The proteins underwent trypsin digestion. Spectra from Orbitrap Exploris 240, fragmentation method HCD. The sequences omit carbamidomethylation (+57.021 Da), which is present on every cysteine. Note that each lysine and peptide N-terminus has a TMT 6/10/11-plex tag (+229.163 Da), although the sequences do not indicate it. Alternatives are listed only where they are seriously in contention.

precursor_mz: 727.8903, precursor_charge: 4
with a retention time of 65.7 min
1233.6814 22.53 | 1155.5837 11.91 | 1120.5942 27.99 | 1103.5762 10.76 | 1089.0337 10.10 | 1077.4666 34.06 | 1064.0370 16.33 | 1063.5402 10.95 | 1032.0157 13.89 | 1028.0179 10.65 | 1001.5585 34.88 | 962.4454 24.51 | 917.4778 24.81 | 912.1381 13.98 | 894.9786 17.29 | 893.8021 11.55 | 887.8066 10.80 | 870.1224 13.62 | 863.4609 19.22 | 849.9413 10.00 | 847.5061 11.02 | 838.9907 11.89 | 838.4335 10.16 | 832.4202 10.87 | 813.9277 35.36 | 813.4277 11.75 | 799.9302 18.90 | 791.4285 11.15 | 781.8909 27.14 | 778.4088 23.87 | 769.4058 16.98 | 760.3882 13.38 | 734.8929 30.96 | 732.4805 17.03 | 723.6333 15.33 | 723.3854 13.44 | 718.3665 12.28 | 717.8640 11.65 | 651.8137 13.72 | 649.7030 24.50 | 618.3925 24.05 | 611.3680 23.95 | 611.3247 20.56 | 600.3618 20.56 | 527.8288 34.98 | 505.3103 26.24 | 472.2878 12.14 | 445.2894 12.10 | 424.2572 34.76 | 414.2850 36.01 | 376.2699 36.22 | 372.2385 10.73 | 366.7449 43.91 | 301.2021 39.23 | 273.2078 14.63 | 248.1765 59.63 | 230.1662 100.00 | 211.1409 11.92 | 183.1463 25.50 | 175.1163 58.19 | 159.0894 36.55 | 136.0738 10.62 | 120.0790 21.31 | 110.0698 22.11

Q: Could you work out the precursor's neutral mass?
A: A neutral mass of 2907.532 Da follows from (m/z − 1.00728) × 4.

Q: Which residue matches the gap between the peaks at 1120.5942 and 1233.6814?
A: Between the peaks lies a gap of 113.0872, matching leucine or isoleucine (L/I), for which the residue mass is 113.0841.

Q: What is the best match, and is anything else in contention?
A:
- ALWCSDDKQILSADDKTVR (confidence 99%)

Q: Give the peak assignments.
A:
m/z 230.17: whole tag
m/z 175.12: y_1
m/z 366.74: y_4(2+)
m/z 301.20: b_1
m/z 159.09: immonium W
m/z 414.29: b_2
m/z 424.26: y_5(2+)
m/z 1077.47: b_7
m/z 1120.59: y_8
m/z 781.89: b_9(2+)
m/z 962.45: b_6
m/z 649.70: y_13(3+)
m/z 611.37: y_12(3+)
m/z 1233.68: y_9
m/z 600.36: b_3
m/z 894.98: b_11(2+)
m/z 732.48: y_4
m/z 723.63: p-NH3(4+)
m/z 273.21: a_1
m/z 912.14: b_18(3+)
m/z 870.12: y_18(3+)
m/z 723.39: p-H2O(4+)
m/z 760.39: b_4
m/z 718.37: b_8(2+) 13C
m/z 717.86: b_8(2+)
m/z 847.51: y_5
m/z 832.42: y_17(3+)
m/z 1103.58: y_8-NH3
m/z 838.43: b_10(2+)
m/z 1089.03: b_15(2+)

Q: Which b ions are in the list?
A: b1, b2, b3, b4, b6, b7, b8, b9, b10, b11, b15 and b18.

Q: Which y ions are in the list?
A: y1, y4, y5, y8, y9, y12, y13, y17 and y18.

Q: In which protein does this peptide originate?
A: Serine-threonine kinase receptor-associated protein (Strap, Q9Z1Z2), residues 149 to 167.